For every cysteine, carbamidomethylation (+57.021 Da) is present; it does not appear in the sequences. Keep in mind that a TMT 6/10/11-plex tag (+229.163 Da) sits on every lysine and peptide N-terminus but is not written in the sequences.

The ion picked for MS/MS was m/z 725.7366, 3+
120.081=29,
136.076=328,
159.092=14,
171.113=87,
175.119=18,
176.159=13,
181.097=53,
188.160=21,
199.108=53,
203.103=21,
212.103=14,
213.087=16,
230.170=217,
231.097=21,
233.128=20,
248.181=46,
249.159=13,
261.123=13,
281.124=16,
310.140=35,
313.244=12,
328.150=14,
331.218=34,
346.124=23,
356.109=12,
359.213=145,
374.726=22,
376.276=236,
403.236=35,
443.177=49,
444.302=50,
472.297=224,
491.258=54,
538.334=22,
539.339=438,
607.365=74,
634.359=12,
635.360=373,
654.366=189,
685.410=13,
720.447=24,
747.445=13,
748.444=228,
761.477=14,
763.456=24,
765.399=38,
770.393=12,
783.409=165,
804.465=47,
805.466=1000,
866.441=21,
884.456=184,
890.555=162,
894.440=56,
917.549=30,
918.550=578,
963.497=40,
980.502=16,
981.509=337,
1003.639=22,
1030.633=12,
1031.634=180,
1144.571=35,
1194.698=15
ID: ELYLGLLYPTEDYK (confidence 99%)
Modified residues: only the fixed ones
Precursor mass error: -1.7 ppm
Bond coverage: 13 of 13
Protein: Trafficking protein particle complex subunit 2-like protein (TRAPPC2L, Q9UL33)
Protein's organism: Homo sapiens
Fragment ions: 805.466 is b5, 918.550 is b6, 539.339 is y2, 635.360 is b3, 981.509 is y6, 136.076 is imm(Y), 376.276 is y1, 748.444 is b4, 472.297 is b2, 230.170 is cleaved tag, 654.366 is y3, 884.456 is y5, 1031.634 is b7, 783.409 is y4, 890.555 is a6, 359.213 is b1, 171.113 is LG internal, 607.365 is a3, 491.258 is y6^2+, 181.097 is PT-H2O internal, 199.108 is PT internal, 444.302 is a2, 443.177 is PTED internal, 963.497 is y6-H2O, 765.399 is y4-H2O, 1144.571 is y7, 310.140 is PTE-H2O internal, 331.218 is a1, 720.447 is a4, 346.124 is TED internal, 1003.639 is a7, 231.097 is TE internal, 866.441 is y5-H2O, 203.103 is TE-CO internal, 233.128 is YP-CO internal, 213.087 is TE-H2O internal, 1194.698 is b8, 328.150 is PTE internal, 261.123 is YP internal

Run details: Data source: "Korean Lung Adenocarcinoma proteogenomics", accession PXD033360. The specimen is from Homo sapiens. Sample details: material: lung tissue; clinical group: never-smoker lung adenocarcinoma without EGFR or ALK alteration; extract: tryptic peptides, high-pH reversed-phase fraction, global proteome; fraction: 6. Protein cleavage by trypsin. Data were collected with HCD fragmentation on Q Exactive.